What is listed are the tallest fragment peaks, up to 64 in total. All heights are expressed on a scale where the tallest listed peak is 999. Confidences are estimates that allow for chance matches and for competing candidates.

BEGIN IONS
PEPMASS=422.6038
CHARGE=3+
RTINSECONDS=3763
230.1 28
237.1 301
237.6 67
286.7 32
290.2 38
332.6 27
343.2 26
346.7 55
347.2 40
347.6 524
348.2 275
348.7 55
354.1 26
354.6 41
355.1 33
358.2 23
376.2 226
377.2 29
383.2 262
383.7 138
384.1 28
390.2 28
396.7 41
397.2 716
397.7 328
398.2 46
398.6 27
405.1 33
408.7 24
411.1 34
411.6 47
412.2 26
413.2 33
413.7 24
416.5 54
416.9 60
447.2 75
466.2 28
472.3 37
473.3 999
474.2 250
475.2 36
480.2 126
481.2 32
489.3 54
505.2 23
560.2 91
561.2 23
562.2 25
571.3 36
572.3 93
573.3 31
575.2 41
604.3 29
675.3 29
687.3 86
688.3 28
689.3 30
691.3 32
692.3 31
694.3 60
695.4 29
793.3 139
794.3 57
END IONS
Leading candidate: (tmt)-LHVDVPK(tmt)
Confidence: 0.99
Mods: a TMT 6/10/11-plex tag on the N-terminus and a TMT 6/10/11-plex tag on K7 | Theoretical neutral mass: 1264.7909 Da | Matched intensity: 59% | Backbone bonds with an ion: 6 of 6 | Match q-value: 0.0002 | Measured neutral mass: 1264.790 Da
Fragment ions: 376.2 -> y1 | 473.3 -> y2 | 237.1 -> y2²⁺ | 572.3 -> y3 | 687.3 -> y4 | 343.2 -> b1 | 480.2 -> b2 | 694.3 -> b4 | 347.6 -> b4²⁺ | 793.3 -> b5 | 397.2 -> b5²⁺ | 358.2 -> y1-H2O | 377.2 -> y1 M+1 | 474.2 -> y2 M+1 | 481.2 -> b2 M+1 | 573.3 -> y3 M+1 | 688.3 -> y4 M+1 | 695.4 -> b4 M+1 | 794.3 -> b5 M+1

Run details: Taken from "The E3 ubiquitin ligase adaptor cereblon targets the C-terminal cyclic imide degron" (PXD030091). Species in the dataset: Homo sapiens and Bos taurus. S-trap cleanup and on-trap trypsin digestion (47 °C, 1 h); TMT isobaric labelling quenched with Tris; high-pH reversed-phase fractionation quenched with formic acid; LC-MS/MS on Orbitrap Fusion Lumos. Proteins were digested with trypsin. Measured on Orbitrap Fusion Lumos (CID). Fragments were measured at unit resolution, so match them within 0.5 m/z.